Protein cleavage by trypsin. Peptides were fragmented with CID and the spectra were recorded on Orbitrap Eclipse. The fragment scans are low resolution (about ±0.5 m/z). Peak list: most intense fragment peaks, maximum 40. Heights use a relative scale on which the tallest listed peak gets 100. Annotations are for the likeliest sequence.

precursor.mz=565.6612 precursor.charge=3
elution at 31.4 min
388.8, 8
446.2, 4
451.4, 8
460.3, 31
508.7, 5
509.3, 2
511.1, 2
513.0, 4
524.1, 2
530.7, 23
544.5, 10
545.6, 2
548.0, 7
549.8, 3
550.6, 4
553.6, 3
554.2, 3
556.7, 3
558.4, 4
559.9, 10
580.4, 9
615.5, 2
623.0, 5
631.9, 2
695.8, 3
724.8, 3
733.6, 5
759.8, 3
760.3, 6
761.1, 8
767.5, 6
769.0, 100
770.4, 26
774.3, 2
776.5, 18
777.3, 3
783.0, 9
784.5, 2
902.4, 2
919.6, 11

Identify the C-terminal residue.
Residue: lysine (K).

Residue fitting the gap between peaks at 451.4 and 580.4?
It works out to 129.0, which fits glutamate (E) (residue mass 129.0).

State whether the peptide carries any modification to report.
Yes, record a TMTpro tag on the N-terminus and a TMTpro tag on K10.

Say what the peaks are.
y1 +K(tmtpro) = 451.4 | y2 +E = 580.4 | y4 +PV = 776.5 | y4++ = 388.8 | b4 = 733.6 | b6 +GE = 919.6 | b6++ = 460.3 | b8++ +PV = 558.4 | b9++ +E = 623.0 | p-H2O+++ = 559.9

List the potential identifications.
(tmtpro)-RASNGEPVEK(tmtpro) - very strong, 99%

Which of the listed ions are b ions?
b4, b6, b8 and b9.

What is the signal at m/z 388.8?
m/z 388.8 = y4++; the last 4 residues (PVEK), charge 2+.

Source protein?
Migration and invasion enhancer 1 (Mien1, Q9CQ86), residues 95 to 104.

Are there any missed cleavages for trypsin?
The count is 1, after R1.